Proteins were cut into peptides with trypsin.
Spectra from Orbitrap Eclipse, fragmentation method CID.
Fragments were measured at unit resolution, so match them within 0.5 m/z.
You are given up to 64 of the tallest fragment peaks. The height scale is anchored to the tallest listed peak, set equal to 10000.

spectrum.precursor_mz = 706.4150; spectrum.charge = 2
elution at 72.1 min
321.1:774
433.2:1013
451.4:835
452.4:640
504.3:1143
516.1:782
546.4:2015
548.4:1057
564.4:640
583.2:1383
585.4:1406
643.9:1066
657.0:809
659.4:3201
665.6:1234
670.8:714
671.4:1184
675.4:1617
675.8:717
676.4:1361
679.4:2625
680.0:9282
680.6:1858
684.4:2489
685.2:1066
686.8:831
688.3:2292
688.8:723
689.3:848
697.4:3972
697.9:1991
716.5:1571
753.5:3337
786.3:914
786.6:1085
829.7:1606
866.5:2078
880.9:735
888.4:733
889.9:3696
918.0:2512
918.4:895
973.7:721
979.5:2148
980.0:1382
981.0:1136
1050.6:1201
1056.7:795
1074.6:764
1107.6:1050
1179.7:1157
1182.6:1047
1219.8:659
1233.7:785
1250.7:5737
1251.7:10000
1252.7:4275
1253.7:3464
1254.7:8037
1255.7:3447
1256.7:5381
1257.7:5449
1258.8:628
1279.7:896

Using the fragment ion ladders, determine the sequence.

In neutral form, the 2+ precursor at m/z 706.4150 has a mass of 1410.815 Da.

Reading the y ions from the C-terminus, with water plus a proton (19.018) as the start:
y? 583.2: +564.2 = unidentified residues
y? 753.5: +170.3 = perhaps A + V, or G + L/I (order unknown)
y? 866.5: +113.0 = L/I
y? 979.5: +113.0 = L/I
y? 1050.6: +71.1 = A
Difference between MH+ and the last y ion: 361.2 = G with the terminal +304.21

b series (read from the N-terminus; start 1.007, a proton):
b? 433.2: +432.2 = perhaps Q, or A + G, after taking off the terminal +304.21 (order unknown)
b? 546.4: +113.2 = L/I
b? 659.4: +113.0 = L/I
b? 716.5: +57.1 = G
b? 829.7: +113.2 = L/I
b? 973.7: +144.0 = perhaps G + S (order unknown)
b? 1074.6: +100.9 = T
Step from the last b ion to MH+ less water: 319.2 = perhaps R + Y (order unknown)

That gives [TMTpro]-GALLGL(144.0 Da)T(319.2 Da); these steps do not settle the rest. Leu and Ile weigh the same, so both are written L.

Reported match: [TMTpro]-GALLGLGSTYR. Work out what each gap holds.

144.0: GS, 144.053 by calculation
319.2: YR, 319.164 by calculation
The peptide's calculated mass is 1410.816 Da.

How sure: confident, 99%
Peak annotations:
ion	m/z
y2-NH3	321.1
b2	433.2
b3	546.4
y5	583.2
b4	659.4
p-H2O(2+)	697.4
b5	716.5
y7	753.5
b6	829.7
y8	866.5
b8	973.7
y9	979.5
y10	1050.6
b9-H2O	1056.7
b9	1074.6
b10-H2O	1219.8